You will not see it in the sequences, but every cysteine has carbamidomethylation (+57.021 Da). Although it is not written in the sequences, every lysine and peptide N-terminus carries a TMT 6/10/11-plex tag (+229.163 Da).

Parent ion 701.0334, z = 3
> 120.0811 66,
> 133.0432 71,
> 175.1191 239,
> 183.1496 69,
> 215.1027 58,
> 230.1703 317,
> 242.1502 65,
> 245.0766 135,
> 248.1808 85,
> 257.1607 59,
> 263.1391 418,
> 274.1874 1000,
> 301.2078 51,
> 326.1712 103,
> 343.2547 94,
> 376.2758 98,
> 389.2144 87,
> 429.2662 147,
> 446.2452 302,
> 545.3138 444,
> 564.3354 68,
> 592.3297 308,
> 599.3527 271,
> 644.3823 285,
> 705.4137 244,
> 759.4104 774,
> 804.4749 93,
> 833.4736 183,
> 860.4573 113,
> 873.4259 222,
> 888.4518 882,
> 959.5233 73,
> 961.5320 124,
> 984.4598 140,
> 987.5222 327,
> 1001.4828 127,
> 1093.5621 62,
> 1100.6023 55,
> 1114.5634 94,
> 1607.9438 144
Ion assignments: 175.1191 y1, 274.1874 y2, 389.2144 y3, 599.3527 y5, 873.4259 y7, 1001.4828 y8, 1114.5634 y9, 446.2452 b2, 545.3138 b3, 644.3823 b4, 759.4104 b5, 888.4518 b6, 987.5222 b7, 1100.6023 b8, 257.1607 y2-NH3, 984.4598 y8-NH3, 860.4573 a6, 959.5233 a7, 215.1027 int. VD, 242.1502 int. IQ, 245.0766 int. DE, 326.1712 int. PID, 133.0432 Imm-C(cam), 230.1703 whole tag
Peptide: SEVVDEVIQNCPIDVR (confidence 99%)
Formula: C86[13C]4H150N23[15N]O31S
Calculated mass: 2100.0724 Da
Precursor error: +2.8 ppm
Explained intensity: 73%
Cleavages seen: 12 of 15
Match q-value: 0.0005
From protein: Actin-related protein 3 (ACTR3, P61158)
Location: 297-312
Observed mass: 2100.078 Da
Specificity: one end was not made by the enzyme
Residues whose order the peaks leave open: S1-E2, N10-C11, P12-I13

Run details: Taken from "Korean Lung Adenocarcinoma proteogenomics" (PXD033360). This one is from Homo sapiens. Protease used: trypsin. Acquired on Q Exactive with HCD.